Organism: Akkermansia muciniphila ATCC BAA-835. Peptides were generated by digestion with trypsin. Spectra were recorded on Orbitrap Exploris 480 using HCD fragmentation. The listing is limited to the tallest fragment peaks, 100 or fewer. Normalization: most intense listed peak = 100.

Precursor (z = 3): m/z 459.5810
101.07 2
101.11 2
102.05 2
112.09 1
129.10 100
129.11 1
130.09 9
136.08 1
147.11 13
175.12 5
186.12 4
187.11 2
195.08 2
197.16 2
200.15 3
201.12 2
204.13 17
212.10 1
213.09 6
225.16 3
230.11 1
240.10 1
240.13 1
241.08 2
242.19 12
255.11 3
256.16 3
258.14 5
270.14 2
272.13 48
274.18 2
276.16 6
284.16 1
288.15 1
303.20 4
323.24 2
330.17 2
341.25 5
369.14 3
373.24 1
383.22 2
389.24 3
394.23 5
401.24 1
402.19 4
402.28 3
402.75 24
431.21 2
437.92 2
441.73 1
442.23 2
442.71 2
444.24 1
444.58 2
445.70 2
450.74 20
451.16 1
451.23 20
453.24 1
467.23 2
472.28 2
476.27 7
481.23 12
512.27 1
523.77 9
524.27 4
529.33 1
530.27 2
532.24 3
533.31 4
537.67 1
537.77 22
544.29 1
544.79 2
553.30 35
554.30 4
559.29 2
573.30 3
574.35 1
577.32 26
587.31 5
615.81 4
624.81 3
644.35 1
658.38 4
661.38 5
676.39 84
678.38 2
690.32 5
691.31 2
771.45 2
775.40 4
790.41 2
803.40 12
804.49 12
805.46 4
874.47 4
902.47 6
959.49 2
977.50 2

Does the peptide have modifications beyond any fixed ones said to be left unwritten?
Modifications to report: none.

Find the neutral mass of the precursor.
That works out to 1375.721 Da: (m/z − 1.00728) × 3.

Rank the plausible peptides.
RDPRYDSALVGK (99%)

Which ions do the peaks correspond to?
  129.10 y(1)-H2O
  272.13 b(2)
  553.30 y(10)^2
  537.77 b(9)^2
  204.13 y(2)
  147.11 y(1)
  481.23 b(8)^2
  130.09 y(1)-NH3
  587.31 b(10)^2
  690.32 internal-PRYDSA
  615.81 b(11)^2
  303.20 y(3)
  402.19 b(6)^2
  186.12 y(2)-H2O
  255.11 b(2)-NH3
  187.11 y(2)-NH3
  544.79 y(10)-NH3^2
  101.11 Imm-K
  112.09 Imm-R-NH3
  129.11 a(1)
  574.35 y(6)
  136.08 Imm-Y
Looks chimeric with: LKVTSLEK/2 at m/z 459.29, with b(2) 242.19, y(2) 276.16, b(3) 341.25, y(3) 389.24, y(4) 476.27, y(5) 577.32, y(6) 676.39